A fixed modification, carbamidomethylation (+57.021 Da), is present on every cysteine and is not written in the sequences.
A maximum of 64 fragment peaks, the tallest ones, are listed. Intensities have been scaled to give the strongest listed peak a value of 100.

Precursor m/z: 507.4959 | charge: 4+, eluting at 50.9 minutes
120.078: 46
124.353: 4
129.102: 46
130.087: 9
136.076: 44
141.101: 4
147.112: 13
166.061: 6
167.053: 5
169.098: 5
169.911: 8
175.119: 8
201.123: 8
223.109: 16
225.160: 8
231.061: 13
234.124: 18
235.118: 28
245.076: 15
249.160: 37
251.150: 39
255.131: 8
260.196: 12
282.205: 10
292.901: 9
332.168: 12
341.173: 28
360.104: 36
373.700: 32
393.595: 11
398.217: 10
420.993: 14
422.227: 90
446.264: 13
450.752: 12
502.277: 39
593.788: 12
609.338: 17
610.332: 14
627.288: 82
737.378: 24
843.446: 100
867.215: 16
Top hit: LHFDNVDDEVPHYSALR (prob. 0.99)
Mods: none | Elemental formula: C90H131N25O29 | Precursor mass error: +0.0 ppm | Explained intensity: 58% | Bond coverage: 8 of 16 | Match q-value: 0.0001
Explained peaks: 120.078 = immonium F, 136.076 = immonium Y, 175.119 = y1, 231.061 = DD internal, 235.118 = PH internal, 245.076 = DE internal, 251.150 = b2, 360.104 = DDE internal, 373.700 = y6^2+, 398.217 = b3, 422.227 = y7^2+, 593.788 = y10^2+, 609.338 = y5, 627.288 = b5, 843.446 = y7

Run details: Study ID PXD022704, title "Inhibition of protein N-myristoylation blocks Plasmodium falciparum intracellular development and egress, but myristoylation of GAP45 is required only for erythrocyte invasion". Organism(s): Plasmodium falciparum 3D7. Protease for the digest: trypsin. Source instrument: Q Exactive.